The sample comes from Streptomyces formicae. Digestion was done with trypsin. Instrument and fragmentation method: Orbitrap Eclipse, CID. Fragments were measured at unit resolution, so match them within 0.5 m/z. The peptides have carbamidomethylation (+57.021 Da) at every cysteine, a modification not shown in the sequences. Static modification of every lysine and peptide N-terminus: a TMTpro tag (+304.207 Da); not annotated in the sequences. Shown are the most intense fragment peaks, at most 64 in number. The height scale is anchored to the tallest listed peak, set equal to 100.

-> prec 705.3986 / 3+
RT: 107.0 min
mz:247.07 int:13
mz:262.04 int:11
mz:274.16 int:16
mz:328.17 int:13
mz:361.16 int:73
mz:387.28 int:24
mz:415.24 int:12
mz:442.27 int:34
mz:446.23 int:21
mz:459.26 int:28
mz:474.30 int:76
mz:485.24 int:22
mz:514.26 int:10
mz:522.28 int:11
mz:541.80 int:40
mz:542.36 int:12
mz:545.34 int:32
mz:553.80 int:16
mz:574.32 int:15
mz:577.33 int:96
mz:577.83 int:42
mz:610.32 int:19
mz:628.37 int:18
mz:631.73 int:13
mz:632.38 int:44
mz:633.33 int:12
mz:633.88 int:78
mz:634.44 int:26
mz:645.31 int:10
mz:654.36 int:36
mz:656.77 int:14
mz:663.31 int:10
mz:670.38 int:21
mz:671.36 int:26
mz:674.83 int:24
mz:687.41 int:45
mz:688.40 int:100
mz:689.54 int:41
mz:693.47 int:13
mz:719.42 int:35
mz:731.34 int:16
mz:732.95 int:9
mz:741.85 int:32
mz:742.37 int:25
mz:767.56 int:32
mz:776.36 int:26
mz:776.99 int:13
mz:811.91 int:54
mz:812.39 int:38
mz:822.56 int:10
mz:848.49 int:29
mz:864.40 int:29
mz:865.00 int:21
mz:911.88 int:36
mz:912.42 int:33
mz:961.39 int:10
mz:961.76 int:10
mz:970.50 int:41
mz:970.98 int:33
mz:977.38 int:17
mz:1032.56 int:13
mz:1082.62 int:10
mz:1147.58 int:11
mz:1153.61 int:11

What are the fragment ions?
y2	274.16
y3	387.28
y4	474.30
y5	545.34
y6	632.38
y6 isotope	633.33
b8(2+)	633.88
y7	719.42
b10-H2O(2+)	732.95
b10(2+)	741.85
y14(2+)	767.56
b12-H2O(2+)	811.91
b4	822.56
y8	848.49
b13(2+)	864.40
y9 or b15-H2O(2+)	961.39
b15(2+)	970.50
y10	1032.56
b6	1082.62
b7	1153.61

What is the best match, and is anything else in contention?
EFLQFLALESSASIVR, probability 99%

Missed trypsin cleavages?
The peptide contains none.

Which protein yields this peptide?
DNA-binding protein in cluster with Type I restriction-modification system (KY5_2653c, A0A291Q7G7), residues 97 to 112.

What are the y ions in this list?
y2, y3, y4, y5, y6, y7, y8, y10 and y14.